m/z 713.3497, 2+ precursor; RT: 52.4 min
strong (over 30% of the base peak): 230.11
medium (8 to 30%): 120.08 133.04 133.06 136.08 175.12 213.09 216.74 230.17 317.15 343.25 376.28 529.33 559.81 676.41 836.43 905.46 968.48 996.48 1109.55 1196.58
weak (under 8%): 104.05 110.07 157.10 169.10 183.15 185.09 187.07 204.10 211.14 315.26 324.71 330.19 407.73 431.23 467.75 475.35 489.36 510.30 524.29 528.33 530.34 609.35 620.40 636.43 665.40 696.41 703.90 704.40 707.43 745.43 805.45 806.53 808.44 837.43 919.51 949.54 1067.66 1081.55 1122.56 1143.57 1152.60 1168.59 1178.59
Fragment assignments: 133.06 -> y(1) +N; 230.11 -> y(2) +P; 317.15 -> y(3) +S; 343.25 -> b(1) +(+229.16)-L; 529.33 -> b(2) +W; 676.41 -> b(3) +F; 836.43 -> b(4) +C(+57.02); 1109.55 -> b(6) +C(+57.02)L; 1196.58 -> b(7) +S; 213.09 -> y(2)-NH3; 315.26 -> a(1); 808.44 -> a(4); 1081.55 -> a(6); 1168.59 -> a(7); 157.10 -> SP-CO internal; 185.09 -> SP internal; 120.08 -> immonium F; 133.04 -> immonium C(cam); 230.17 -> cleaved tag
Interpretation: (+229.16)-LWFC(+57.02)C(+57.02)LSPN
Est. probability: 0.99
Modifications: a TMT 6/10/11-plex tag on the N-terminus, carbamidomethylation on C4 and carbamidomethylation on C5
Theoretical neutral mass: 1424.6784 Da
Error: +4.5 ppm
Intensity explained: 55%
From protein: Engulfment and cell motility protein 3 (Elmo3, Q499U2)
Protein positions: 561-569
Species: Rattus norvegicus
Measured neutral mass: 1424.685 Da
Order taken from the database: C5-L6

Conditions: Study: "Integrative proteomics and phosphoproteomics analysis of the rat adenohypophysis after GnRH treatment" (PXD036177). This one is from Rattus norvegicus. Sample details: material: adenohypophysis; multiplexed conditions: negative control and GnRH (gonadorelin) treated. Digestion: trypsin. Instrument: Q Exactive HF; fragmentation: HCD.